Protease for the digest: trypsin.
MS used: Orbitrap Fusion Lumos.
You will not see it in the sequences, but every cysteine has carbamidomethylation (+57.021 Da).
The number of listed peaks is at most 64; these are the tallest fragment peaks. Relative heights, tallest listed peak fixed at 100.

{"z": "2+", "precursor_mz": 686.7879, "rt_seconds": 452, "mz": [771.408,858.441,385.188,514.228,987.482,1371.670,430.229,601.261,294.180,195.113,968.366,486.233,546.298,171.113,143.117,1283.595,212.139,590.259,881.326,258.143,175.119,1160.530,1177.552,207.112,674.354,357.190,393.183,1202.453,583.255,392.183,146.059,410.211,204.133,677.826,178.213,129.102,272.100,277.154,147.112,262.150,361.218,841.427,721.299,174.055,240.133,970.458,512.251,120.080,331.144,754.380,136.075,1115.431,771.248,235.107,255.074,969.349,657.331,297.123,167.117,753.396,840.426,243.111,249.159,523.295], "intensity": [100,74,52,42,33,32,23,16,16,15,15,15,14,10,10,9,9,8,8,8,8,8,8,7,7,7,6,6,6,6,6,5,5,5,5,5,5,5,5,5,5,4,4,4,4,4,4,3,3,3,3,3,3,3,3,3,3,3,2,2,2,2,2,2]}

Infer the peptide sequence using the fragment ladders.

The 2+ precursor ion, m/z 686.7879, has neutral mass 1371.561 Da.

The y series goes from the C-terminus, and its starting value is water plus a proton (19.018):
y1 147.112: +128.094 = K
y2 204.133: +57.021 = G
y4 430.229: +226.096 = possibly E + P (order not shown)
y5 590.259: +160.030 = C(+57.02)
y6 721.299: +131.040 = M
y7 881.326: +160.027 = C(+57.02)
y8 968.366: +87.040 = S
y9 1115.431: +147.065 = F
y10 1202.453: +87.022 = S
MH+ - last y ion: 170.12 = possibly A + V, or G + L/I (order not shown)

b-ion series, N-terminus onward, starting at 1.007 (a proton):
b2 171.113: +170.106 = possibly A + V, or G + L/I (order not shown)
b3 258.143: +87.030 = S

Partial sequence: <gap 170.106>SFSCMC<gap 226.096>GK.

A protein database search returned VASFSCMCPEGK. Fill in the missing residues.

170.106: VA, 170.106 by calculation
226.096: PE, 226.095 by calculation
The peptide's calculated mass is 1371.562 Da.

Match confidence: confident, 99%
Identified fragments: 147.112: y1 | 204.133: y2 | 430.229: y4 | 590.259: y5 | 721.299: y6 | 881.326: y7 | 968.366: y8 | 1115.431: y9 | 1202.453: y10 | 171.113: b2 | 258.143: b3 | 129.102: y1-H2O | 240.133: b3-H2O | 143.117: a2 | 120.080: imm. F